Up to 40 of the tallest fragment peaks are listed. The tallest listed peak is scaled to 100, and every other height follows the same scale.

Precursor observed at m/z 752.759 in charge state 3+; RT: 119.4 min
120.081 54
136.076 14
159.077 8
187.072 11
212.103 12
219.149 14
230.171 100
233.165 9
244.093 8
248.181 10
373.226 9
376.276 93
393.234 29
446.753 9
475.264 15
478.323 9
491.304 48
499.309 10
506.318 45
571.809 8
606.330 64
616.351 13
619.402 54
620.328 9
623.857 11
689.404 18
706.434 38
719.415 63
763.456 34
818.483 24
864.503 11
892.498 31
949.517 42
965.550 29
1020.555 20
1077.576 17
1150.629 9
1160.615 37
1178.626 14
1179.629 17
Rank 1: [+229.1629]-YILSGEGAGTIFVIDDK[+229.1629], 0.99
Intensity explained: 86%; Backbone bonds with an ion: 16 of 16
Fragment assignments: y1 +K[+229.1629] (376.276); y2 +D (491.304); y3 +D (606.330); y4 +I (719.415); y5 +V (818.483); y6 +F (965.550); b1 +[+229.1629]-Y (393.234); b2 +I (506.318); b3 +L (619.402); b4 +S (706.434); b5 +G (763.456); b6 +E (892.498); b7 +G (949.517); b8 +A (1020.555); b9 +G (1077.576); b10 +T (1178.626); b10-H2O (1160.615); a2 (478.323); a6 (864.503); a10 (1150.629); int GT (159.077); int GE (187.072); int GEG (244.093); Imm-F (120.081); Imm-Y (136.076); tag ion (230.171); b10 isotope (1179.629)

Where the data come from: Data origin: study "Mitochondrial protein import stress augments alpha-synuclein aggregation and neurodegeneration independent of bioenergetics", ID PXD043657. The biological source of the sample is Mus musculus. Sample details: material: spinal cord, Triton X-100 insoluble fraction; extract: 0.5% Triton X-100 insoluble fraction. The digest was prepared with trypsin. Run on Orbitrap Fusion Lumos.